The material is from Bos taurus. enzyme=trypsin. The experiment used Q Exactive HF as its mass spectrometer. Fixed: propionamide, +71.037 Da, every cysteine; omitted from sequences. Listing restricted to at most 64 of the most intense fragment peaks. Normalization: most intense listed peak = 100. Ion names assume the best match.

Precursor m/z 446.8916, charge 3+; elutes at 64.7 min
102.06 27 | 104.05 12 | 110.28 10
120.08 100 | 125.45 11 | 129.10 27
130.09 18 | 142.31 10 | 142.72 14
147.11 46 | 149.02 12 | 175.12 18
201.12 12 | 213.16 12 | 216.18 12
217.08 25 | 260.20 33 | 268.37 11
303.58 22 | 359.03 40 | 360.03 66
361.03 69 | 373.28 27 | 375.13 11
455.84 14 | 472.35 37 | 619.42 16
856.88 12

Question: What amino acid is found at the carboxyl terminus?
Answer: Lysine, written K.

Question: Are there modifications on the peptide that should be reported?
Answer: Negative.

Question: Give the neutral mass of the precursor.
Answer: 1337.653 Da [(m/z − 1.00728) × 3].

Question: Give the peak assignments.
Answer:
m/z 147.11: y1+
m/z 260.20: y2+
m/z 373.28: y3+
m/z 472.35: y4+
m/z 619.42: y5+
m/z 217.08: b2+
m/z 129.10: y1-H2O+
m/z 130.09: y1-NH3+
m/z 213.16: internal VI
m/z 375.13: internal MEN
m/z 102.06: Imm-E
m/z 104.05: Imm-M
m/z 120.08: Imm-F

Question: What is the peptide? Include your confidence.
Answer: TDMENEFVIIK
Certainty: very strong, 99%
Also possible: none close

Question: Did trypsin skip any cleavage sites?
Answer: None were missed.

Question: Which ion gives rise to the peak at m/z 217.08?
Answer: The ion b2+ gives the peak at m/z 217.08; it corresponds to the first 2 residues (TD), charge 1+.